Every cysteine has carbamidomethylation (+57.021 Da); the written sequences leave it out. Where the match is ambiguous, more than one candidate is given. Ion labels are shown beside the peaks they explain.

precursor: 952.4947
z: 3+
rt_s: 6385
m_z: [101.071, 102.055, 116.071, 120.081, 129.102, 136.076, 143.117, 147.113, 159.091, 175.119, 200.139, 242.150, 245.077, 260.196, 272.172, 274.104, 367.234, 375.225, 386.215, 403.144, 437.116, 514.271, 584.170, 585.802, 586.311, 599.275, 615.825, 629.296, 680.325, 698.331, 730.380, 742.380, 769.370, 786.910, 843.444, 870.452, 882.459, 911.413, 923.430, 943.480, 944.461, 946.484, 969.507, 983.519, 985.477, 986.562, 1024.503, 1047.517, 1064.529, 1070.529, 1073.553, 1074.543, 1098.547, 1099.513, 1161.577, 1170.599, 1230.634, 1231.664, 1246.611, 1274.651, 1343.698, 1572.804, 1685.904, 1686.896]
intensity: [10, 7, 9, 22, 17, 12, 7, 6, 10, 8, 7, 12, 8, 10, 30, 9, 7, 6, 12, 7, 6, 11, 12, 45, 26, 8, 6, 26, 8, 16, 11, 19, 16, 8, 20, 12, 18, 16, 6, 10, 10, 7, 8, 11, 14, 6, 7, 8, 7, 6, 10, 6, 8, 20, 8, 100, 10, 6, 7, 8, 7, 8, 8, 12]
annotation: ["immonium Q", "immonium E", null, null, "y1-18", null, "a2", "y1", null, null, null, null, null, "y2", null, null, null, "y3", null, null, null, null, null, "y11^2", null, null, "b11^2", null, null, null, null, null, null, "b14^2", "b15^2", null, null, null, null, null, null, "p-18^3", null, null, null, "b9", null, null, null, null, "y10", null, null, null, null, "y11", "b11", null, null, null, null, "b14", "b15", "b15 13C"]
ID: GILQPHNLIDELDNIPGDDQAIVDLK
Confidence in the match: 90%
Lower-ranked matches: -
Mods: none
Molecular formula: C125H203N33O43
Matched intensity: 37%
Bond coverage: 8 of 25

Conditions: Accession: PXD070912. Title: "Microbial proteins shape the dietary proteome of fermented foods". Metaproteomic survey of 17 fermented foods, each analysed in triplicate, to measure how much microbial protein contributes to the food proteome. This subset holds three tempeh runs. Sample conditions: material: tempeh; extract: SDS lysate, S-Trap tryptic peptides. The protease here was trypsin. Which instrument and fragmentation? Orbitrap Exploris 480 and HCD.